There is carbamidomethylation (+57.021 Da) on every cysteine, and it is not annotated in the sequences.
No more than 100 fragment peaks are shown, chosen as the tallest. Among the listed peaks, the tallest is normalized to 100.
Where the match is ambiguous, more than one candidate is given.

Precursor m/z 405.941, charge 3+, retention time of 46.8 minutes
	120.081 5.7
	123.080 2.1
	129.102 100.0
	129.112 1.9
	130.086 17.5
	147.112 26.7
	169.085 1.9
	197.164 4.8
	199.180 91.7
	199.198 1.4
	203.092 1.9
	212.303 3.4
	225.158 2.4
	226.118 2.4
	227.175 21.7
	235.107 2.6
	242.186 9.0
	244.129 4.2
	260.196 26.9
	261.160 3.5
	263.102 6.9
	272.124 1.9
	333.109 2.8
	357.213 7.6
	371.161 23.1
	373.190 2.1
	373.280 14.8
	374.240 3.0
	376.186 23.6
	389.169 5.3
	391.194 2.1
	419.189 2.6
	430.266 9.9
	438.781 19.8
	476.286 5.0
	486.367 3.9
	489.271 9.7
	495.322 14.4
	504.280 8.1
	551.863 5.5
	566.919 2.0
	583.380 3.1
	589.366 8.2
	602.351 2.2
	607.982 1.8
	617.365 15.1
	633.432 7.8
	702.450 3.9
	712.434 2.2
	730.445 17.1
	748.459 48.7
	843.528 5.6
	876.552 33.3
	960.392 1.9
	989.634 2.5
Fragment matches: 147.11: y1 +K, 260.20: y2 +L, 373.28: y3 +I, 486.37: y4 +L, 633.43: y5 +F, 748.46: y6 +D, 876.55: y7 +K, 438.78: y7^2+, 989.63: y8 +I, 495.32: y8^2+, 551.86: y9^2+ +I, 227.18: b2 +LI, 583.38: b5 +IKD, 730.45: b6 +F, 843.53: b7 +L, 129.10: y1-H2O, 130.09: y1-NH3, 242.19: y2-H2O, 430.27: y7-NH3^2+, 712.43: b6-H2O, 357.21: b6-NH3^2+, 199.18: a2, 702.45: a6, 235.11: internal-DF-CO, 244.13: internal-KD, 261.16: internal-FL, 263.10: internal-DF, 376.19: internal-DFL, 391.19: internal-KDF, 489.27: internal-DFLI, 504.28: internal-IKDF, 120.08: Imm-F
Leading candidate: LIIKDFLILK
Confidence in the match: 70%
Lower-ranked matches: LILKDFLILK (25%)
These differ only by I and L, which have the same mass.

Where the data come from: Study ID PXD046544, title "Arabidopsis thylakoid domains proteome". organism=Arabidopsis thaliana. Sample conditions: strain: Col-0; genotype: wild type; material: thylakoid stroma lamellae fraction. Digest: trypsin. MS2 spectra: HCD, acquired on Q Exactive.